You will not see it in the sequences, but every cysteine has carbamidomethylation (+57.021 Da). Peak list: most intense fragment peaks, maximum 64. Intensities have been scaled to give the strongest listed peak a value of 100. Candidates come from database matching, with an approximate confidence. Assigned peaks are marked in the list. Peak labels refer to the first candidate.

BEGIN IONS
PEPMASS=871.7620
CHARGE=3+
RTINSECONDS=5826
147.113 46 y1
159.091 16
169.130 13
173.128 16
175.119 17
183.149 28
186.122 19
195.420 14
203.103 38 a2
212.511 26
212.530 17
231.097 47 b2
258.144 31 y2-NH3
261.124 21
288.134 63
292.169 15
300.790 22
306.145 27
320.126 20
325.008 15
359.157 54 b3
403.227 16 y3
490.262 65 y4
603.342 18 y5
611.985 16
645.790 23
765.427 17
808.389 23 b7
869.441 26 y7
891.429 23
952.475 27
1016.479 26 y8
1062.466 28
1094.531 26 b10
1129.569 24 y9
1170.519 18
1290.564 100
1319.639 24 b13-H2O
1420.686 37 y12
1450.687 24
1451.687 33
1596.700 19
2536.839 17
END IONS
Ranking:
1. TEQLQAHATNVGSFLM[Oxidation]EHLSQQK | near certain
Modified residues: oxidation on M16
Formula: C111H177N33O38S
Calculated monoisotopic mass: 2612.2653 Da
Intensity explained: 42%
Backbone bonds with an ion: 12 of 22
Order not shown by the fragments: T1-E2, L4-H7, A8-N10, G12-F14, E17-H18

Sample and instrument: This one is from Rattus norvegicus. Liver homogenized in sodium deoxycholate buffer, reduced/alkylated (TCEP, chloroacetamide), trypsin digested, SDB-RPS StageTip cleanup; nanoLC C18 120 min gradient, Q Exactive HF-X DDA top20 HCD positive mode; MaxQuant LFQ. Protease: trypsin. MS2 fragmentation method: HCD.